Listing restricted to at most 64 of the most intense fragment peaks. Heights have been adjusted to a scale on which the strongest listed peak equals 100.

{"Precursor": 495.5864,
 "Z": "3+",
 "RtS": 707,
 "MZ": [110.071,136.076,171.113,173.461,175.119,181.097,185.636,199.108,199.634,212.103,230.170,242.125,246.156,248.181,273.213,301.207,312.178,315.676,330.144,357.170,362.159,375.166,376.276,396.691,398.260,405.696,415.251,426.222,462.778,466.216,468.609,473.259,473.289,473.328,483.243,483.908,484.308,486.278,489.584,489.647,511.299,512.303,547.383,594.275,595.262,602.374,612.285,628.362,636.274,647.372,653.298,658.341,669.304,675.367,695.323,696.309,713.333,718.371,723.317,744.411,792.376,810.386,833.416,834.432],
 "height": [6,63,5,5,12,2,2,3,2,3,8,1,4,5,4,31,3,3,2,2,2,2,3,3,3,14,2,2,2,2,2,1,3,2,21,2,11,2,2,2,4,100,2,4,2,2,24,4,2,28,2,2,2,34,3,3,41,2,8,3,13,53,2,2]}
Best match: [+229.1629]-APNYPTEGNHR - 0.99
Share of listed intensity explained: 87% | Observed mass: 1483.737 Da | Stretches of unproven order: none
Ion assignments: 110.07: immonium H; 136.08: immonium Y; 171.11: internal PT-CO; 175.12: y1; 181.10: internal PT-H2O; 199.11: internal PT; 212.10: internal PN; 230.17: tag ion; 242.13: y4 2+; 273.21: a1; 301.21: b1; 312.18: y2; 357.17: y6 2+; 375.17: internal PNY; 396.69: y7-H2O 2+; 398.26: b2; 405.70: y7 2+; 426.22: y3; 466.22: y4-NH3; 483.24: y4; 484.31: a3; 489.58: prec-H2O 3+; 512.30: b3; 594.28: y5-H2O; 595.26: y5-NH3; 612.29: y5; 636.27: internal PTEGNH; 647.37: a4; 658.34: b4-NH3; 675.37: b4; 695.32: y6-H2O; 696.31: y6-NH3; 713.33: y6; 792.38: y7-H2O; 810.39: y7

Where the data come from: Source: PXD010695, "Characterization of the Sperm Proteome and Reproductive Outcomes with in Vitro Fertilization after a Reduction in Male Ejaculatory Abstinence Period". The material is from Homo sapiens. Digested with trypsin. These are HCD spectra acquired on Orbitrap Fusion.